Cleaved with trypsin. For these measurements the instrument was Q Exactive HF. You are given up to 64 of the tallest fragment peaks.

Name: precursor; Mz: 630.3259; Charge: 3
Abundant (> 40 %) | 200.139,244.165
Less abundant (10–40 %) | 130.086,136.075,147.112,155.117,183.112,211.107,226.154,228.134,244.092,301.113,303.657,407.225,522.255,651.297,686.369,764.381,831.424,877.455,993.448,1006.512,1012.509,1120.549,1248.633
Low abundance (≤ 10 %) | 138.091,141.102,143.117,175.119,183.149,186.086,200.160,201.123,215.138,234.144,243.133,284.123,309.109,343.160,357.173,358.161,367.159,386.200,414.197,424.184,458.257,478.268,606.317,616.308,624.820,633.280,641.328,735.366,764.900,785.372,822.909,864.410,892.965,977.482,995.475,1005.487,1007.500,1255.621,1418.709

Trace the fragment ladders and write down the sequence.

Precursor (3+) at m/z 630.3259: neutral mass 1887.956 Da.

Stepping through the y ions from the C-terminus, beginning from water plus a proton (19.018):
y1 147.112: +128.094 = K
y2 244.165: +97.053 = P
y3 407.225: +163.060 = Y
y4 522.255: +115.030 = D
y5 651.297: +129.042 = E
y6 764.381: +113.084 = L/I
y7 877.455: +113.074 = L/I
y8 1006.512: +129.057 = E
y9 1120.549: +114.037 = N
y10 1248.633: +128.084 = K
The gap from the last y ion to the whole peptide (MH+) is 640.33, which corresponds to residues not identified by this step

b ladder as read from the N-terminus, with a proton (1.007) as the base:
b2 228.134: +227.127 = a gap (could be A + R, or L/I + N, or Q + V, in either order)
b3 343.160: +115.026 = D
b? 641.328: +298.168 = residues not identified by this step
b? 1012.509: +371.181 = residues not identified by this step

That gives <gap 227.127>D<gap 298.168>KNELLEDYPK; these steps do not settle the rest. L is written for L/I.

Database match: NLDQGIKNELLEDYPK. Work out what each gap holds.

227.127 = NL (calculated 227.127)
298.168 = QGI (calculated 298.164)
The peptide's calculated mass is 1887.958 Da.

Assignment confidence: 0.99
Fragment ions:
y1-17 130.086
Y immonium 136.075
y1 147.112
int(QG) 186.086
a2 200.139
b2-17 211.107
int(EL-28) 215.138
y2-18 226.154
b2 228.134
int(EL) 243.133
int(DQ) 244.092
y2 244.165
int(DQG) 301.113
b3 343.160
int(LED) 358.161
y3 407.225
int(LDQG) 414.197
y4 522.255
y10-17^2+ 616.308
y10^2+ 624.820
y5-18 633.280
b6 641.328
y5 651.297
y6 764.381
y13-18^2+ 764.900
y14-17^2+ 822.909
y14^2+ 831.424
y7 877.455
b9-17 995.475
y8 1006.512
b9 1012.509
y9 1120.549
y10 1248.633